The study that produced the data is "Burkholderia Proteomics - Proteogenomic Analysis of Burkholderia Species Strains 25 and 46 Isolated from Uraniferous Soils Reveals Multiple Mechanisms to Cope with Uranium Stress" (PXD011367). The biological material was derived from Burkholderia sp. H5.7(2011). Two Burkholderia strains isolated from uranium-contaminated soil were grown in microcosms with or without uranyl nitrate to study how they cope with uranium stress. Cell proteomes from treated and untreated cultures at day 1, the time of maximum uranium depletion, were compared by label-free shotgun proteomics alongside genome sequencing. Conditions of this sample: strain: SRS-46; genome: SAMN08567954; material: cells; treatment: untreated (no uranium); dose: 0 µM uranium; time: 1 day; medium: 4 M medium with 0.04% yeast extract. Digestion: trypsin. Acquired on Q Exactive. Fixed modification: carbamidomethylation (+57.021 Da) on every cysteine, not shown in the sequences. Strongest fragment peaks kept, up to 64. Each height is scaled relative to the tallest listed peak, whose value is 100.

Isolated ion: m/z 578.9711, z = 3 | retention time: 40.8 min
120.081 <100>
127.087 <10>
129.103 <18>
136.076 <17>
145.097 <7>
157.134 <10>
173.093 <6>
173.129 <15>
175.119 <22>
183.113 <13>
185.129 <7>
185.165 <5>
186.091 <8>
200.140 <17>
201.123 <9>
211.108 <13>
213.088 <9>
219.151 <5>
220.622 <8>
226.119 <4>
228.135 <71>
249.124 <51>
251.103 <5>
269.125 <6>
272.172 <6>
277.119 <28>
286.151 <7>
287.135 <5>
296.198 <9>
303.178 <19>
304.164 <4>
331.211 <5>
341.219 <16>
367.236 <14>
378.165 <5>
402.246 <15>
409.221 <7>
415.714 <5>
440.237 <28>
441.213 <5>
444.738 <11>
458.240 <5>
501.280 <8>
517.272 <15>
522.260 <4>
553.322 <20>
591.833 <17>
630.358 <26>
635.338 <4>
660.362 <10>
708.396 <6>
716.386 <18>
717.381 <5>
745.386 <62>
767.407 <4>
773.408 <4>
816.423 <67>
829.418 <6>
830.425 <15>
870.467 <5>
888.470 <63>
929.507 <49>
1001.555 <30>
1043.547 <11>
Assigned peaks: y1 at 175.119, y3 at 303.178, y4 at 440.237, y4^2+ at 220.622, y5 at 553.322, y6 at 716.386, y7^2+ at 409.221, y8 at 888.470, y8^2+ at 444.738, y9 at 1001.555, y9^2+ at 501.280, b2 at 277.119, b3 at 378.165, y3-NH3 at 286.151, y8-H2O at 870.467, y11-NH3^2+ at 635.338, b7-H2O at 829.418, a2 at 249.124, int TA-CO at 145.097, int IA-CO at 157.134, int TA at 173.093, int IA at 185.129, int TAN-H2O at 269.125, int TAN at 287.135, F immonium at 120.081, Y immonium at 136.076
Top hit: FETANK(carb)IATYLHGAR - highly likely
Modified residues: carbamylation on K6; Molecular formula: C77H119N23O23; Intensity explained: 46%; Cleavages seen: 10 of 14; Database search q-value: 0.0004; Order not shown by the fragments: F1-E2, A4-K6, G13-A14